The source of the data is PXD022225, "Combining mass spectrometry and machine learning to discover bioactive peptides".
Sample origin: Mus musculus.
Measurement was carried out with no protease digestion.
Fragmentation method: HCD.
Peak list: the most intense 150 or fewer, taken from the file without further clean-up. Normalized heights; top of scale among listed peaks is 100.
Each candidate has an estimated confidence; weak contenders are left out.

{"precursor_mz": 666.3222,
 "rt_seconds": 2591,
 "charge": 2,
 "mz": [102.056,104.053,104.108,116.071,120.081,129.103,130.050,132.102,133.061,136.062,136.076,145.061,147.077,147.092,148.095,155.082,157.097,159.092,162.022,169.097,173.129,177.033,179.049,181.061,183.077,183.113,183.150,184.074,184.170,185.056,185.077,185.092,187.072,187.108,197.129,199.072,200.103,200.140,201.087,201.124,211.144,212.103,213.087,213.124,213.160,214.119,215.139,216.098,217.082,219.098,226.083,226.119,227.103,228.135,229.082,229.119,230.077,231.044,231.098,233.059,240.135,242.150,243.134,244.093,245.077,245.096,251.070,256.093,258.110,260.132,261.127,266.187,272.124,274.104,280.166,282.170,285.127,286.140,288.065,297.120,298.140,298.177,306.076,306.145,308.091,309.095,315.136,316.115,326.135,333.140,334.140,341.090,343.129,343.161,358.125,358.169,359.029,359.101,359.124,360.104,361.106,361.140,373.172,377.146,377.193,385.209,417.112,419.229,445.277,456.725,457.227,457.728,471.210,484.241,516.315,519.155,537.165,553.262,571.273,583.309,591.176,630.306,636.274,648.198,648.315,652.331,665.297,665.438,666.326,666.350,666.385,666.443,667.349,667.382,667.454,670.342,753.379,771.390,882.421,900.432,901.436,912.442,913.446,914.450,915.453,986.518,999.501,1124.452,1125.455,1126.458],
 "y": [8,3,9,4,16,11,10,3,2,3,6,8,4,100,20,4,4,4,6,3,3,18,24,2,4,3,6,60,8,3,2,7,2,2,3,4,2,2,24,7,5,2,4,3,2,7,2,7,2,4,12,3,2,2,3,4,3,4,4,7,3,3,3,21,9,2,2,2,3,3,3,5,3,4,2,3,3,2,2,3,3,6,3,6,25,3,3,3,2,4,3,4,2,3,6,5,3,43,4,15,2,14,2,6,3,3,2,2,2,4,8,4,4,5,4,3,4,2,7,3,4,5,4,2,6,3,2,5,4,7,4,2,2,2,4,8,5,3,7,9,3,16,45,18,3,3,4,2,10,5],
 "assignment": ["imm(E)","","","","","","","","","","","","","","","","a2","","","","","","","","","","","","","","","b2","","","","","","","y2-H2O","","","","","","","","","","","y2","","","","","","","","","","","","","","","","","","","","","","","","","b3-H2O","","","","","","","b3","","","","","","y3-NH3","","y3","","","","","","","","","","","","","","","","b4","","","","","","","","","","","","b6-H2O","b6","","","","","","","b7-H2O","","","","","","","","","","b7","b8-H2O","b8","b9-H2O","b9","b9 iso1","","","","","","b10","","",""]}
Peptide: SPLSGEVTEVNEA (fairly high)
Molecular formula: C55H90N14O24
Theoretical neutral mass: 1330.6252 Da
Explained intensity: 12%
Bond coverage: 9 of 12
Organism: Mus musculus
Neutral mass: 1330.630 Da